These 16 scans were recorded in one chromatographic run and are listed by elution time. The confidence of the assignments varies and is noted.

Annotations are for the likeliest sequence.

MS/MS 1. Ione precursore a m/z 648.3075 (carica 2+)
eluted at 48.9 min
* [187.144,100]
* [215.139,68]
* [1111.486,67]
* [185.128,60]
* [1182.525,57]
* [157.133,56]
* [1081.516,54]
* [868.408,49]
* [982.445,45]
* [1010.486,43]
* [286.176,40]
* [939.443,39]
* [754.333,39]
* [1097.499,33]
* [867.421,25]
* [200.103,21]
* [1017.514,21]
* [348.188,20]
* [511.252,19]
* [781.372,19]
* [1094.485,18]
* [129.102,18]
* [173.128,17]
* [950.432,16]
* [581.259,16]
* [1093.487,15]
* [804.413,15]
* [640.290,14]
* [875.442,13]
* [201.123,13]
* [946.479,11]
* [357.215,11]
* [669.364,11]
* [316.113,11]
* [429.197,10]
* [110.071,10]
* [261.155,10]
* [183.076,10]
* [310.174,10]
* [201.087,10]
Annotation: [(261.155, "y3+"), (348.188, "y4+"), (511.252, "y5+"), (640.290, "y6+"), (754.333, "y7+"), (867.421, "y8+"), (982.445, "y9+"), (1111.486, "y10+"), (1182.525, "y11+"), (185.128, "b2+"), (429.197, "b4+"), (129.102, "y1-H2O+"), (1093.487, "y10-H2O+"), (157.133, "a2+"), (286.176, "a3+"), (183.076, "internal AE-H2O"), (201.087, "internal AE"), (316.113, "internal AED"), (1094.485, "y10-H2O+ iso1")]
Likeliest peptide: IAEDLNEYSGGK, probability 99%
Mods: none | Backbone bonds with an ion: 9 of 11 | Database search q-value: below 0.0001
Another precursor seems to contribute: TLAAASSLGM(+15.99)TEK (2+), giving b2+ 215.139, b4+ 357.215, y5+ 581.259, y7+ 781.372, y8+ 868.408, y9+ 939.443, y10+ 1010.486, y11+ 1081.516

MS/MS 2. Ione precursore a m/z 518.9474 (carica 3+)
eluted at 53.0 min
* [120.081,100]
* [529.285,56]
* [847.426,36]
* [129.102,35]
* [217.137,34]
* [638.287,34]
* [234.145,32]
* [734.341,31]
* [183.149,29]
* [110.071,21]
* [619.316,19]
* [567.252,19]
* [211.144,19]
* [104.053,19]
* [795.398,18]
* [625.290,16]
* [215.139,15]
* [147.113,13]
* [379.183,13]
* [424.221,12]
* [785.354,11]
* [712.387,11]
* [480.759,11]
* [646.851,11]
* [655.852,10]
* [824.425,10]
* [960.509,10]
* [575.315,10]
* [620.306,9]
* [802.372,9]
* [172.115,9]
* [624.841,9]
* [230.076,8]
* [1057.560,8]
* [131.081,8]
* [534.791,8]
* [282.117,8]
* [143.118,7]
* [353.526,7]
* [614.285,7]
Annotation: [(147.113, "y1+"), (575.315, "y6+"), (712.387, "y7+"), (534.791, "y10++"), (655.852, "y12++"), (129.102, "y1-H2O+"), (646.851, "y12-H2O++"), (217.137, "a2+"), (104.053, "imm M"), (110.071, "imm H")]
Likeliest peptide: MLEIKDLHASVNGK, probability 90%
Mods: none | Backbone bonds with an ion: 5 of 13 | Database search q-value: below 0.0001
Another precursor seems to contribute: ASGHVDAFNDPLIDNRDSK (4+), giving y2+ 234.145, b6+ 567.252, y5+ 619.316, b7+ 638.287, y6+ 734.341, b8+ 785.354, y7+ 847.426, y8+ 960.509, y9+ 1057.560

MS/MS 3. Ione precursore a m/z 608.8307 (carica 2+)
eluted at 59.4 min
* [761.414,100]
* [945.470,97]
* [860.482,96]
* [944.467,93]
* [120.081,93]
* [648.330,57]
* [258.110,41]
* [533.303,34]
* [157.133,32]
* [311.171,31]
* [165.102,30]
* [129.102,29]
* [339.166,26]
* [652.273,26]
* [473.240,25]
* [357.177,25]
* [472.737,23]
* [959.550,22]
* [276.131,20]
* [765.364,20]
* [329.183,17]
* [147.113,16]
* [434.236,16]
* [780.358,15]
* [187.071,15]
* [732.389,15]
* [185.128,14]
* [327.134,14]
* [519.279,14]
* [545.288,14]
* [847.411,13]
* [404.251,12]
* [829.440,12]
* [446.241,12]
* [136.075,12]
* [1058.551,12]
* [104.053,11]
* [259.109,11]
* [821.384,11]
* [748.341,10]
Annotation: [(434.236, "y4+"), (533.303, "y5+"), (648.330, "y6+"), (761.414, "y7+"), (860.482, "y8+"), (959.550, "y9+"), (187.071, "b2+"), (258.110, "b3+"), (357.177, "b4+"), (339.166, "b4-H2O+"), (329.183, "a4+")]
Likeliest peptide: EGAVVIDVGTTR, probability 99%
Mods: none | Backbone bonds with an ion: 7 of 11 | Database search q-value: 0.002
Another precursor seems to contribute: FQQTM(+15.99)ILPDNVDKEK (3+), giving y1+ 147.113, y3+ 404.251, y4+ 519.279, b5+ 652.273, y6+ 732.389, b6+ 765.364, y7+ 847.411, y8+ 944.467

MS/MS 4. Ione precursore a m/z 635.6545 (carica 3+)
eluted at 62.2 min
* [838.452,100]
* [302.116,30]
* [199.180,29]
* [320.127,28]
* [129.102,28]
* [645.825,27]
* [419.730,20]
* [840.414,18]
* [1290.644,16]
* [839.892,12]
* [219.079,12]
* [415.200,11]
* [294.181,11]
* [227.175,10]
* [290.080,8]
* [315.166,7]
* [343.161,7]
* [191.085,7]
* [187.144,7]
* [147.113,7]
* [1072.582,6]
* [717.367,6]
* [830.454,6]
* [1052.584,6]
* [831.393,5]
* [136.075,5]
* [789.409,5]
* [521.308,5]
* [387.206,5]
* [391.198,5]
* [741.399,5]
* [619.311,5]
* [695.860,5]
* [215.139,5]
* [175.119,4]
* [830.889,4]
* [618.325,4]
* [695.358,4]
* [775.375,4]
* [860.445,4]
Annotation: [(147.113, "y1+"), (1290.644, "y11+"), (645.825, "y11++"), (695.358, "y12++"), (775.375, "y13++"), (839.892, "y14++"), (227.175, "b2+"), (129.102, "y1-H2O+"), (830.889, "y14-H2O++"), (199.180, "a2+"), (695.860, "y12++ iso1"), (831.393, "y14-H2O++ iso1")]
Likeliest peptide: IIEC(+57.02)VPNFSEGRDLQK, probability 90%
Mods: carbamidomethylation on C4 | Backbone bonds with an ion: 5 of 15 | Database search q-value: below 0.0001

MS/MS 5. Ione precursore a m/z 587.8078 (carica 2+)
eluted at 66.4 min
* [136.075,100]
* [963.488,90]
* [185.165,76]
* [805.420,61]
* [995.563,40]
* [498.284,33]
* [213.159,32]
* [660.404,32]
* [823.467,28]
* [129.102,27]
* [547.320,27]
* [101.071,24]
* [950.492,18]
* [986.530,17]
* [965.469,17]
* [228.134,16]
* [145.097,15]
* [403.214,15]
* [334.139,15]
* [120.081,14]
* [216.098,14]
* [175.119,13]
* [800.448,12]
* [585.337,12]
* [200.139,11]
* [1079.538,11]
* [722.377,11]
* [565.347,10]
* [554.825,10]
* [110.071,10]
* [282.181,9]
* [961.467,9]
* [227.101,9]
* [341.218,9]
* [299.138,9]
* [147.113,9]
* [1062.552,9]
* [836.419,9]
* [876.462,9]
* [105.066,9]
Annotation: [(175.119, "y1+"), (547.320, "y5+"), (660.404, "y6+"), (823.467, "y7+"), (986.530, "y8+"), (334.139, "b3-H2O+"), (136.075, "imm Y")]
Likeliest peptide: STYYLTLTGR, probability 95%
Mods: none | Backbone bonds with an ion: 5 of 9 | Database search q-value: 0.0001
Another precursor seems to contribute: IVSAPSEGLFR (2+), giving b2+ 213.159, y7+ 805.420, y8+ 876.462, y9+ 963.488, y10+ 1062.552

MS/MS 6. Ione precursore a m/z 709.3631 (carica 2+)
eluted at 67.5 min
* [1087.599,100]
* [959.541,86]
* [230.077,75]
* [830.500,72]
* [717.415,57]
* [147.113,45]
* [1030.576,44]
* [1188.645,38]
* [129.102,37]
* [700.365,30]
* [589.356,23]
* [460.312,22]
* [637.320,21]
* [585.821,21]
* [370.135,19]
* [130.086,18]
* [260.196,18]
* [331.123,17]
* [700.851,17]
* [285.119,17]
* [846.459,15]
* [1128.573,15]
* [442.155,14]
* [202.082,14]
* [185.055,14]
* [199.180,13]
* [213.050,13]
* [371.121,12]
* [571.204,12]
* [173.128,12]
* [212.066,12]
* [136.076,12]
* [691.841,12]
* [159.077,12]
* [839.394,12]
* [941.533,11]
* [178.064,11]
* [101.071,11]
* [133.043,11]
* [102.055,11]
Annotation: [(147.113, "y1+"), (260.196, "y2+"), (460.312, "y4+"), (589.356, "y5+"), (717.415, "y6+"), (830.500, "y7+"), (959.541, "y8+"), (1030.576, "y9+"), (1087.599, "y10+"), (1188.645, "y11+"), (230.077, "b2+"), (331.123, "b3+"), (129.102, "y1-H2O+"), (130.086, "y1-NH3+"), (941.533, "y8-H2O+"), (585.821, "y11-H2O++"), (212.066, "b2-H2O+"), (213.050, "b2-NH3+"), (370.135, "b4-H2O+"), (371.121, "b4-NH3+"), (442.155, "b5-NH3+"), (571.204, "b6-NH3+"), (202.082, "a2+"), (700.851, "p-NH3++"), (159.077, "internal TG"), (101.071, "imm Q"), (102.055, "imm E")]
Likeliest peptide: DNTGAEIQESLIK, probability 99%
Mods: none | Backbone bonds with an ion: 10 of 12 | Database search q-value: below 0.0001

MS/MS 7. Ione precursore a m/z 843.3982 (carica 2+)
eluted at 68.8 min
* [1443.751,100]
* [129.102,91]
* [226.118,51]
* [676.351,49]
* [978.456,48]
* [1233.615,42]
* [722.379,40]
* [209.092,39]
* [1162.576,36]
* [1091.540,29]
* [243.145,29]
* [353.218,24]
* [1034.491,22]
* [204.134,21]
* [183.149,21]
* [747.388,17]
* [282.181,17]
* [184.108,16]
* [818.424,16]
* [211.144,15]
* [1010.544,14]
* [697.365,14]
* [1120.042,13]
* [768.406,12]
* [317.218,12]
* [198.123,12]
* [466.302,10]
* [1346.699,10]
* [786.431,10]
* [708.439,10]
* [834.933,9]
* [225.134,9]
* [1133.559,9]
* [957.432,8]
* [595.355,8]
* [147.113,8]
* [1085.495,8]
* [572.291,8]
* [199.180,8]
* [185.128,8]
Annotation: [(147.113, "y1+"), (957.432, "y8+"), (1085.495, "y9+"), (129.102, "y1-H2O+"), (199.180, "a2+")]
Likeliest peptide: ILDC(+57.02)VQTGYM(+15.99)LNDK, probability 60% or QFPNDYRGYNNLGK, probability 5% or other, probability 35%
Another precursor seems to contribute: NKPIAAIC(+57.02)AAPMMLGK (2+), giving y2+ 204.134, b2+ 243.145, y3+ 317.218, b6+ 595.355, y6+ 676.351, b7+ 708.439, y7+ 747.388, y8+ 818.424, y9+ 978.456, b10+ 1010.544, y10+ 1091.540, y11+ 1162.576, y12+ 1233.615, y13+ 1346.699, y14+ 1443.751

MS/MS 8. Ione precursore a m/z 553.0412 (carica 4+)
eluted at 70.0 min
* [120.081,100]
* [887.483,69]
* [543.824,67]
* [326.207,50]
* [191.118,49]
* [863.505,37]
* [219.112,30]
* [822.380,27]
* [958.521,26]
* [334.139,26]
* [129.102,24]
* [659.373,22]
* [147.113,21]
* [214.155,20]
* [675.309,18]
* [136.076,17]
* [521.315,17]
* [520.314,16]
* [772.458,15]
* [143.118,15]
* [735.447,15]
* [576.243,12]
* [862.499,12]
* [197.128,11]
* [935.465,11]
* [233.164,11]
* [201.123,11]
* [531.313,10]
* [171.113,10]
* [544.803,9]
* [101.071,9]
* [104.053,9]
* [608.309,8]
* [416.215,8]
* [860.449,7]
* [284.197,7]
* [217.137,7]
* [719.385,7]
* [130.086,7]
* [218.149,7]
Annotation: [(147.113, "y1+"), (608.309, "y5+"), (129.102, "y1-H2O+"), (130.086, "y1-NH3+"), (233.164, "a2+"), (101.071, "imm Q"), (104.053, "imm M"), (120.081, "imm F")]
Likeliest peptide: FLKEVC(+57.02)LLNQENIMDSKK, probability 60% or other, probability 40%
Another precursor seems to contribute: FADLQEALAK (2+), giving y2+ 218.149, b2+ 219.112, b3+ 334.139, y5+ 531.313, y6+ 659.373, y7+ 772.458, y8+ 887.483, y9+ 958.521

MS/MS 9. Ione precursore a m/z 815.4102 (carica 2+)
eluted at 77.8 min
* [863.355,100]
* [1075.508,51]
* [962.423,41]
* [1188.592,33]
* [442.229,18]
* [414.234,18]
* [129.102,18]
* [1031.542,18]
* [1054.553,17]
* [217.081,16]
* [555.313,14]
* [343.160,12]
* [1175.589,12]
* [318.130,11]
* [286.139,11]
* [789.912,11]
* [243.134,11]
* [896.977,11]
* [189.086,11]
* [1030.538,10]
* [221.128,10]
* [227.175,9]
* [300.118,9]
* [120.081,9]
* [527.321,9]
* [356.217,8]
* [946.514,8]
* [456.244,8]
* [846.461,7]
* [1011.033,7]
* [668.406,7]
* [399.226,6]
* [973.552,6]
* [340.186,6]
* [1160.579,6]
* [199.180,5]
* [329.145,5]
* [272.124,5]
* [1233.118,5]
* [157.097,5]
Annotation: [(863.355, "y7+"), (962.423, "y8+"), (1075.508, "y9+"), (1188.592, "y10+"), (157.097, "b2+"), (272.124, "b3+"), (329.145, "b4+"), (442.229, "b5+"), (555.313, "b6+"), (129.102, "a2+"), (414.234, "a5+"), (527.321, "a6+"), (189.086, "internal SE-CO"), (199.180, "internal LI-CO"), (217.081, "internal SE"), (227.175, "internal LI"), (286.139, "internal DGL"), (399.226, "internal DGLI")]
Likeliest peptide: GVDGLIIVPC(+57.02)ENSEK, probability 99%
Mods: carbamidomethylation on C10 | Backbone bonds with an ion: 7 of 14 | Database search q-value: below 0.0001

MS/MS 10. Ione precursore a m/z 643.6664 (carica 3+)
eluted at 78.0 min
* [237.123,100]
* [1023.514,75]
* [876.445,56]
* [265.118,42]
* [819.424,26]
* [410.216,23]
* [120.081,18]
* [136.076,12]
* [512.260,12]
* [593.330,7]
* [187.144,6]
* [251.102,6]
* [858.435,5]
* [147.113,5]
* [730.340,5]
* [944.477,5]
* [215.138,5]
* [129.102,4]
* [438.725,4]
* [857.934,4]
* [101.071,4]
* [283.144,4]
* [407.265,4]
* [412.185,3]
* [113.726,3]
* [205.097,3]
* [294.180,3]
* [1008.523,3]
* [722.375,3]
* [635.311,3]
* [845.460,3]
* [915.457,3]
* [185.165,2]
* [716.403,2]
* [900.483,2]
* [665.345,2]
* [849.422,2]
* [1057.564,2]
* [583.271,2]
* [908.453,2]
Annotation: [(147.113, "y1+"), (944.477, "y9+"), (1057.564, "y10+"), (857.934, "y17++"), (908.453, "y18++"), (215.138, "b2+"), (129.102, "y1-H2O+"), (849.422, "y17-NH3++"), (187.144, "a2+"), (858.435, "y17++ iso1")]
Likeliest peptide: LTSGEIAEALGLTHSNTSK, probability 90%
Mods: none | Backbone bonds with an ion: 5 of 18 | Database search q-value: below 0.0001
Another precursor seems to contribute: TYFGPEGELFK (2+), giving b2+ 265.118, y2+ 294.180, y3+ 407.265, b3+ 412.185, y5+ 593.330, y6+ 722.375, y7+ 819.424, y8+ 876.445, y9+ 1023.514

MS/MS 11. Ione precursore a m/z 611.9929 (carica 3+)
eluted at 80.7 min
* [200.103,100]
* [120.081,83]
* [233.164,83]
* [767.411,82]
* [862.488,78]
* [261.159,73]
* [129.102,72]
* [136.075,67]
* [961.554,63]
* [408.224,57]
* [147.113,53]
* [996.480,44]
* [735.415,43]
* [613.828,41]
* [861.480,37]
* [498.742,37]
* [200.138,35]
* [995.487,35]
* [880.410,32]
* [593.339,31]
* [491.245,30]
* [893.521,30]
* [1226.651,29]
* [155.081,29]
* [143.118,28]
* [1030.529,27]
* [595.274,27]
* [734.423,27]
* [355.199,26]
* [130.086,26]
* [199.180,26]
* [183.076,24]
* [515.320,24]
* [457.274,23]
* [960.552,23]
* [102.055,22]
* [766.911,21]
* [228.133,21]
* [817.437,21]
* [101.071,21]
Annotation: [(147.113, "y1+"), (491.245, "y5+"), (880.410, "y8+"), (129.102, "y1-H2O+"), (130.086, "y1-NH3+"), (143.118, "a2+"), (101.071, "imm Q"), (102.055, "imm E")]
Likeliest peptide: GLKLEQATIEM(+15.99)LGTADK, probability 60% or other, probability 40%

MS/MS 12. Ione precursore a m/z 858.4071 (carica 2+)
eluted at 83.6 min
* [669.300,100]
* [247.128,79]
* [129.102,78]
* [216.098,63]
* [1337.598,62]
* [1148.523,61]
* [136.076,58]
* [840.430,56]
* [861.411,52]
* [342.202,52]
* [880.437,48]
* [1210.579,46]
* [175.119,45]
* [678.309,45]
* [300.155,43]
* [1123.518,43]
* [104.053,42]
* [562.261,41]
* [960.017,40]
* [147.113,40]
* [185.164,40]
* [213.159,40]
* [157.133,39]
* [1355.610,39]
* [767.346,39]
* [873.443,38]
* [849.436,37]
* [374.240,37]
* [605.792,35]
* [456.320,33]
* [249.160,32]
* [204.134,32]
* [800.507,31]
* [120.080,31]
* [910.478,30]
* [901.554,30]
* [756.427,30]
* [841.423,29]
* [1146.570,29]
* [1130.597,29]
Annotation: [(175.119, "y1+"), (1210.579, "y10+"), (605.792, "y10++"), (249.160, "a2+"), (104.053, "imm M"), (136.076, "imm Y")]
Likeliest peptide: IYDNPDM(+15.99)ALDLYTR, probability 60% or LGGC(+57.02)EHLINEMTIVE at M+1, probability 20% or other, probability 20%

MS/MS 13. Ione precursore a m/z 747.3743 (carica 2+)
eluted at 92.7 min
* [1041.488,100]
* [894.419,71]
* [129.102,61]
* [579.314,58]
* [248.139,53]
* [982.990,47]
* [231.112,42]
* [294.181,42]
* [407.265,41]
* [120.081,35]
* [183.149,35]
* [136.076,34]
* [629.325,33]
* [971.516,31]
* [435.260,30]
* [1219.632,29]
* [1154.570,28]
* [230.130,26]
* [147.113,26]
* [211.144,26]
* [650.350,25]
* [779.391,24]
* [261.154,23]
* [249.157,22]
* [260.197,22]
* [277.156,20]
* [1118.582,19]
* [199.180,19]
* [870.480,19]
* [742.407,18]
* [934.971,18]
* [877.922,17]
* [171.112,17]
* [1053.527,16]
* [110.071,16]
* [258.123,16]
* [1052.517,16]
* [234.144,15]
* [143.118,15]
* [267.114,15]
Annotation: [(147.113, "y1+"), (234.144, "y2+"), (579.314, "y5+"), (650.350, "y6+"), (779.391, "y7+"), (894.419, "y8+"), (1041.488, "y9+"), (1154.570, "y10+"), (129.102, "y1-H2O+"), (435.260, "b4-H2O+"), (120.081, "imm F")]
Likeliest peptide: EPLLFDEAPFTSK, probability 90%
Mods: none | Backbone bonds with an ion: 8 of 12 | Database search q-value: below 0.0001

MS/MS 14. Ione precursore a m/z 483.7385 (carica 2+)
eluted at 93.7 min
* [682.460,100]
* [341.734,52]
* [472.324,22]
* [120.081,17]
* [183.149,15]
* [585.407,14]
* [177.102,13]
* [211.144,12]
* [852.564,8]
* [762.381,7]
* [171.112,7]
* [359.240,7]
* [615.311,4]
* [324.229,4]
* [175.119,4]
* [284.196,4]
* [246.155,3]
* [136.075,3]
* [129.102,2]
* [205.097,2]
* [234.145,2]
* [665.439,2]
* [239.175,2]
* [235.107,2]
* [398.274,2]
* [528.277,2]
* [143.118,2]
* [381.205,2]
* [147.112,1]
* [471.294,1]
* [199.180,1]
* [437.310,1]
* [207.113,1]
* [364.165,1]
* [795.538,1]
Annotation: [(147.112, "y1+"), (234.145, "y2+"), (528.277, "y4+"), (615.311, "y5+"), (762.381, "y6+"), (205.097, "b2+"), (129.102, "y1-H2O+"), (177.102, "a2+"), (120.081, "imm F")]
Likeliest peptide: GFFSFFSK, probability 99%
Mods: none | Backbone bonds with an ion: 5 of 7 | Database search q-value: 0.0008
Another precursor seems to contribute: LGIPLLIAR (2+), giving b2+ 171.112, y1+ 175.119, y2+ 246.155, b3+ 284.196, y3+ 359.240, y4+ 472.324, y5+ 585.407, y6+ 682.460, y7+ 795.538, y8+ 852.564

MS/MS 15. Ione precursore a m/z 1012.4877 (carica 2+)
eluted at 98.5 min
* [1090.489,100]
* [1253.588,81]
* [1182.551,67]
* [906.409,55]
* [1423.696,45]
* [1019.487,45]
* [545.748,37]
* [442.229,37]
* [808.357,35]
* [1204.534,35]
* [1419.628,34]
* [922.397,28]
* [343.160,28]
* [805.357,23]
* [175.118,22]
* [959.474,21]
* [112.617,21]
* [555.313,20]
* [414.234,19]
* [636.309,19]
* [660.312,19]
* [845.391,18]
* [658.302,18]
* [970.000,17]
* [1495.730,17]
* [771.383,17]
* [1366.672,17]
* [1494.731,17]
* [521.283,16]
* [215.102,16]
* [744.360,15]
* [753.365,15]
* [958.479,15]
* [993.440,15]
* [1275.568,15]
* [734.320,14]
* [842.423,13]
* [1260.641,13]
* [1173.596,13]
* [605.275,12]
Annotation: [(605.275, "y5+"), (734.320, "y6+"), (805.357, "y7+"), (906.409, "y8+"), (1019.487, "y9+"), (1182.551, "y10+"), (1253.588, "y11+"), (1366.672, "y12+"), (1423.696, "y13+"), (1494.731, "y14+"), (215.102, "b2+"), (658.302, "b7+"), (771.383, "b8+"), (842.423, "b9+"), (1495.730, "y14+ iso1")]
Likeliest peptide: VDLSDAGLAYLTAEEEEAK, probability 99%
Mods: none | Backbone bonds with an ion: 11 of 18 | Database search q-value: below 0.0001
Another precursor seems to contribute: VADGVISTSEM(+15.99)IGQTLGSANPANGDDAFQR (3+), giving y1+ 175.118, b4+ 343.160, b5+ 442.229, y4+ 521.283, b6+ 555.313, y5+ 636.309, y7+ 808.357, y8+ 922.397, y9+ 993.440, y10+ 1090.489, y11+ 1204.534, y12+ 1275.568, y14+ 1419.628

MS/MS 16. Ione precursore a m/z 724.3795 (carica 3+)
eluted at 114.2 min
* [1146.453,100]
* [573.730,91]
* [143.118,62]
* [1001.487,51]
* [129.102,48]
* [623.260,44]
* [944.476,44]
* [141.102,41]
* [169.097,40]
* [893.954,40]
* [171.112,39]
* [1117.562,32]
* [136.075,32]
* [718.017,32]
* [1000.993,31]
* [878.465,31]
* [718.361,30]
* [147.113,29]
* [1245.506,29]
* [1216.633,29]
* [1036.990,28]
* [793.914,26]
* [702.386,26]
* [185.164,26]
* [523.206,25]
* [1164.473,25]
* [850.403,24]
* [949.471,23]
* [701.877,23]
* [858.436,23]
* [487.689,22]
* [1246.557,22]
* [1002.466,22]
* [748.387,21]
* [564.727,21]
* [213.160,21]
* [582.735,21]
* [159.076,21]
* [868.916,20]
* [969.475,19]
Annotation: [(147.113, "y1+"), (1117.562, "y9+"), (1216.633, "y10+"), (793.914, "y14++"), (858.436, "y15++"), (893.954, "y16++"), (944.476, "y17++"), (171.112, "b2+"), (129.102, "y1-H2O+"), (143.118, "a2+")]
Likeliest peptide: GILTAEGAEIVNEENWGLKK, probability 90%
Mods: none | Backbone bonds with an ion: 8 of 19 | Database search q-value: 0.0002

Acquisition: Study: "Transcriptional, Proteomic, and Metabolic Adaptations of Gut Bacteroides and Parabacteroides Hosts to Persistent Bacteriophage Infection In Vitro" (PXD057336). Protease for the digest: trypsin. Fragmentation by HCD; spectra measured on Orbitrap Exploris 480.